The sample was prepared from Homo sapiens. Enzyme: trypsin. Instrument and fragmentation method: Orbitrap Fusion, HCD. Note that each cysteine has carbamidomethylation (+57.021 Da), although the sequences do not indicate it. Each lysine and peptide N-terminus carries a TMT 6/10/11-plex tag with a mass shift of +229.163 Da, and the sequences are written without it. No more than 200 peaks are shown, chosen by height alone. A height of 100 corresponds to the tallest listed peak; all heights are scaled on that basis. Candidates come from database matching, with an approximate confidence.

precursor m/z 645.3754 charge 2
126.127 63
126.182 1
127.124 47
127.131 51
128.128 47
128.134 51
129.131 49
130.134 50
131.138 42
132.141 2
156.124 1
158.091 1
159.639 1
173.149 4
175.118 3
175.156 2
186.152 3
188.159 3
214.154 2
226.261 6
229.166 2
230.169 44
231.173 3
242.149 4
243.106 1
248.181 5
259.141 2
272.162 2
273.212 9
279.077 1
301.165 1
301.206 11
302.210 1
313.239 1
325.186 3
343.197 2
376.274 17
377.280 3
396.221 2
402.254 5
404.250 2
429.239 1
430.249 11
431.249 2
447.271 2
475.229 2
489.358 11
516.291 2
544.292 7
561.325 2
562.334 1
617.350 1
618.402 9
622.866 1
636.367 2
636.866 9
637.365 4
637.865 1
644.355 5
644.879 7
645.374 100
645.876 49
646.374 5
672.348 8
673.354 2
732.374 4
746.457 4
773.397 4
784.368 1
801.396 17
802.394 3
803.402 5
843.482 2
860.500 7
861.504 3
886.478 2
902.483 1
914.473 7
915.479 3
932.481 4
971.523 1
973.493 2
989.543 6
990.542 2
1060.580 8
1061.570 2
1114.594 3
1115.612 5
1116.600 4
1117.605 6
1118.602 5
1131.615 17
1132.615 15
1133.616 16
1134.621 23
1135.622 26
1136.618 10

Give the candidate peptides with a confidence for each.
{"AENQELK": "almost certain"}

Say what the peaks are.
y1 (376.274), y2 (489.358), y3 (618.402), y4 (746.457), y5 (860.500), y6 (989.543), b1 (301.206), b2 (430.249), b3 (544.292), b4 (672.348), b5 (801.396), b6 (914.473), y5-17 (843.482), y6-18 (971.523), b5-17 (784.368), a1 (273.212), a2 (402.254), a3 (516.291), a4 (644.355), a5 (773.397), a6 (886.478), parent-18^2+ (636.367), parent-17^2+ (636.866), parent^2+ (645.374), cleaved tag (230.169), reporter ion (126.127), reporter ion (127.124), reporter ion (127.131), reporter ion (128.128), reporter ion (128.134), reporter ion (129.131), reporter ion (130.134), reporter ion (131.138), reporter ion 13C (132.141), cleaved tag 13C (231.173), b1 13C (302.210), y1 13C (377.280), b2 13C (431.249), parent-17^2+ 13C (637.365), parent-17^2+ 13C2 (637.865), parent^2+ 13C (645.876), parent^2+ 13C2 (646.374), b4 13C (673.354), b5 13C (802.394), y5 13C (861.504), b6 13C (915.479), y6 13C (990.542)